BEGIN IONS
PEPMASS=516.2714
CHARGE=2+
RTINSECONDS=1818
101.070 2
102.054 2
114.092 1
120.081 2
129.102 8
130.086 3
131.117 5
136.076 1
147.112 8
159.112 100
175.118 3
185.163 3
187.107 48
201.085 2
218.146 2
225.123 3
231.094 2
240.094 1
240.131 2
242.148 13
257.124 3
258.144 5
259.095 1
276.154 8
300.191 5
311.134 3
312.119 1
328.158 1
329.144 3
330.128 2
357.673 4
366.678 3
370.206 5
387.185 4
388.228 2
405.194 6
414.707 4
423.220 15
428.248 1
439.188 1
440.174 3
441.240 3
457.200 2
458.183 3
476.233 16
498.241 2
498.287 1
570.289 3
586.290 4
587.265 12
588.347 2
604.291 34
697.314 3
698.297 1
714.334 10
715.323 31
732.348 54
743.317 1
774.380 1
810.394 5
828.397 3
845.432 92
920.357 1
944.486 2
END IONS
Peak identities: 101.070 -> imm. Q | 102.054 -> imm. E | 129.102 -> y1-H2O+ | 130.086 -> y1-NH3+ | 147.112 -> y1+ | 159.112 -> a2+ | 187.107 -> b2+ | 201.085 -> internal AE | 242.148 -> internal IQ | 257.124 -> internal QQ | 258.144 -> y2-H2O+ | 276.154 -> y2+ | 300.191 -> b3+ | 311.134 -> internal QAE-H2O | 312.119 -> internal AEE-H2O | 328.158 -> internal QQA | 329.144 -> internal QAE | 330.128 -> internal AEE | 357.673 -> y6-H2O++ | 366.678 -> y6++ | 370.206 -> internal IQQ | 387.185 -> y3-H2O+ | 405.194 -> y3+ | 414.707 -> y7-NH3++ | 423.220 -> y7++ | 428.248 -> b4+ | 441.240 -> internal IQQA | 457.200 -> internal QQAE | 458.183 -> internal QAEE | 476.233 -> y4+ | 587.265 -> y5-NH3+ | 604.291 -> y5+ | 714.334 -> y6-H2O+ | 715.323 -> y6-NH3+ | 732.348 -> y6+ | 845.432 -> y7+
Peptide call: SVIQQAEEK
Probability: 0.99
Modifications: none
Elemental formula: C43H74N12O17
Calculated monoisotopic mass: 1030.5295 Da
Mass error: -1.2 ppm
Cleavages seen: 7 of 8
From protein: Palmdelphin (PALMD, Q9NP74)
Order taken from the database: S1-V2

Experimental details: Organism(s): Homo sapiens. The proteins had been digested by trypsin. The technique used to fragment the peptides was HCD.